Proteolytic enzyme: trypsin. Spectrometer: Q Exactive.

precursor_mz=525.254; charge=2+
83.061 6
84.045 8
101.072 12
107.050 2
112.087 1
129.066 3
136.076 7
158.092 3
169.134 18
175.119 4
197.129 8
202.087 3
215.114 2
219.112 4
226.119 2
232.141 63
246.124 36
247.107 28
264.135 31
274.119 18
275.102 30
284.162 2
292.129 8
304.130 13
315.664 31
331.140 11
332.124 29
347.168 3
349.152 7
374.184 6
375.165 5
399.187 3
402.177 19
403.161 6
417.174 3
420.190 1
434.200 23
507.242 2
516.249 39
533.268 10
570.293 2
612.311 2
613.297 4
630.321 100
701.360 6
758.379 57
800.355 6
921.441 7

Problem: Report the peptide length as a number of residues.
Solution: Residue count: 10.

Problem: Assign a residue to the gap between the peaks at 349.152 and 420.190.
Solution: Observed difference: 71.038. Matching residue: alanine (A). Residue mass: 71.037.

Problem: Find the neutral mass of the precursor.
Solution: 1048.493 Da, calculated as (m/z − 1.00728) × 2.

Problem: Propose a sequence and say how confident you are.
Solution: QYGAPVSDGR, 99%

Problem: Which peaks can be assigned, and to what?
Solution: 84.05 = imm Q-NH3, 101.07 = a1, 112.09 = imm R-NH3, 129.07 = int(GA), 136.08 = imm Y, 158.09 = y1-NH3, 169.13 = int(PV-CO), 175.12 = y1, 197.13 = int(PV), 215.11 = y2-NH3, 226.12 = int(GAP), 232.14 = y2, 264.14 = a2, 274.12 = b2-H2O, 275.10 = b2-NH3, 284.16 = int(PVS), 292.13 = b2, 315.66 = y6++, 331.14 = b3-H2O, 332.12 = b3-NH3, 347.17 = y3, 349.15 = b3, 399.19 = int(PVSD), 402.18 = b4-H2O, 403.16 = b4-NH3, 417.17 = y4-NH3, 420.19 = b4, 434.20 = y4, 516.25 = precursor-H2O++, 533.27 = y5, 612.31 = y6-H2O, 613.30 = y6-NH3, 630.32 = y6, 701.36 = y7, 758.38 = y8, 800.36 = b8-H2O, 921.44 = y9